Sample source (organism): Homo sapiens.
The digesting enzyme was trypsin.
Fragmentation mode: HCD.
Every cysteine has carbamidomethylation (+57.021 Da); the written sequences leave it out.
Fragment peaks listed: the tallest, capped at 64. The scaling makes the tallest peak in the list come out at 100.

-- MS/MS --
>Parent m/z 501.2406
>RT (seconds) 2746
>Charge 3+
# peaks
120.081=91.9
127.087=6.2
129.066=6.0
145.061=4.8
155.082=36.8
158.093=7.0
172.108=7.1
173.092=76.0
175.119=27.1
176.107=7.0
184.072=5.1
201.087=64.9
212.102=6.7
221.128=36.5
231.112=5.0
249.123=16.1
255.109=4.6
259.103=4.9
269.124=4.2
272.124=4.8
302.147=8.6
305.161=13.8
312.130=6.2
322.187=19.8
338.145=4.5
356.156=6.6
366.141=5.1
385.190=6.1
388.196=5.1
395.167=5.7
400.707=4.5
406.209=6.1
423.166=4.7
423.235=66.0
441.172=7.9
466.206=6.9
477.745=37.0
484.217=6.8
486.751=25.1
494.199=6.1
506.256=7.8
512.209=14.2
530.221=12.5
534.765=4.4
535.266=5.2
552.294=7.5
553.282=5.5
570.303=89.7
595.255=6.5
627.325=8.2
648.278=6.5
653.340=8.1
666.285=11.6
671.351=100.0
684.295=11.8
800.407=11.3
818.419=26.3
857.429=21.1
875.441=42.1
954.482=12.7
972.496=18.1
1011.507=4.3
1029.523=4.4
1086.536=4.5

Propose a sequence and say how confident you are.
AEAGSGGPGFTFTFR, 99%

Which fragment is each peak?
175.12: y1 +R | 322.19: y2 +F | 423.24: y3 +T | 570.30: y4 +F | 671.35: y5 +T | 818.42: y6 +F | 875.44: y7 +G | 972.50: y8 +P | 486.75: y8++ | 1029.52: y9 +G | 1086.54: y10 +G | 201.09: b2 +AE | 272.12: b3 +A | 530.22: b7 | 684.30: b9 +PG | 158.09: y1-NH3 | 305.16: y2-NH3 | 406.21: y3-NH3 | 552.29: y4-H2O | 553.28: y4-NH3 | 653.34: y5-H2O | 800.41: y6-H2O | 400.71: y6-H2O++ | 857.43: y7-H2O | 954.48: y8-H2O | 477.75: y8-H2O++ | 1011.51: y9-H2O | 506.26: y9-H2O++ | 534.77: y10-H2O++ | 512.21: b7-H2O | 666.29: b9-H2O | 173.09: a2 | 127.09: int GP-CO | 129.07: int AG | 145.06: int GS | 155.08: int GP | 212.10: int GGP | 221.13: int FT-CO | 231.11: int FT-H2O | 249.12: int FT | 259.10: int GSGG | 269.12: int GGPG | 302.15: int PGF | 120.08: immonium F | 535.27: y10-H2O++ isotope

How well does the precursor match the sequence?
Taking 501.2405 as the calculated m/z, the error equals +0.2 ppm.

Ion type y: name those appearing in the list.
y1, y2, y3, y4, y5, y6, y7, y8, y9 and y10.